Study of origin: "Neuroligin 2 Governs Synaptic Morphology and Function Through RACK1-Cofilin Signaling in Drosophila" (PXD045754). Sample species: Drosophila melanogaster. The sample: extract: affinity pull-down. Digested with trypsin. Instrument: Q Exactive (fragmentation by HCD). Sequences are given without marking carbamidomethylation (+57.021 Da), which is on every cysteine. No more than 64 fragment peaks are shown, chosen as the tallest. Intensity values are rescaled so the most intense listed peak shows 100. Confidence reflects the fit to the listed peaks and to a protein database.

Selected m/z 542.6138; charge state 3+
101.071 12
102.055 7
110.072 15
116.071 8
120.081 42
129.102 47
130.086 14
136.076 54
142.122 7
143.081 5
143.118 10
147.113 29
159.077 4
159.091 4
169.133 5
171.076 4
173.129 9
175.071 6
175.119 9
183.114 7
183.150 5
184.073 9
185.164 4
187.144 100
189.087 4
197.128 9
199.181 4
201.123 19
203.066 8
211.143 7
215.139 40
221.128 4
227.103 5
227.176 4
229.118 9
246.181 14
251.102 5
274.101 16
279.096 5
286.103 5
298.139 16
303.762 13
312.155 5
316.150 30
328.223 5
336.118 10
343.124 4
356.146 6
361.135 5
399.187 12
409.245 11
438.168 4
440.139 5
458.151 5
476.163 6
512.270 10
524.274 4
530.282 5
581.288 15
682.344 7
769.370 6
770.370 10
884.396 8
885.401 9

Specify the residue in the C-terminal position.
K, that is, lysine.

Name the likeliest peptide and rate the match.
{"TILSDLVDSTGDYVK": 0.99}

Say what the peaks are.
129.102 -> y1-H2O, 130.086 -> y1-NH3, 136.076 -> imm. Y, 147.113 -> y1, 159.077 -> internal TG, 171.076 -> internal ST-H2O, 173.129 -> internal LS-CO, 175.071 -> internal SD-CO, 183.114 -> internal LS-H2O, 187.144 -> a2, 189.087 -> internal ST, 197.128 -> b2-H2O, 199.181 -> internal IL-CO, 201.123 -> internal LS, 203.066 -> internal SD, 215.139 -> b2, 227.176 -> internal IL, 229.118 -> internal DL, 246.181 -> y2, 251.102 -> internal DY-CO, 274.101 -> internal TGD, 279.096 -> internal DY, 298.139 -> internal LSD-H2O, 316.150 -> internal LSD, 328.223 -> b3, 336.118 -> internal GDY, 361.135 -> internal DSTG, 409.245 -> y3, 512.270 -> b5-H2O, 524.274 -> y4, 530.282 -> b5, 581.288 -> y5, 682.344 -> y6, 769.370 -> y7, 884.396 -> y8

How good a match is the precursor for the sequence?
With a calculated m/z of 542.6138, the error comes to 0.0 ppm.

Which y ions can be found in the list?
y1, y2, y3, y4, y5, y6, y7 and y8.

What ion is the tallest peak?
m/z 187.144 is identified as a2, representing the first 2 residues (TI), charge 1+, minus CO.

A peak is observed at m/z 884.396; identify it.
The peak at m/z 884.396 comes from y8, that is, the last 8 residues (DSTGDYVK), charge 1+.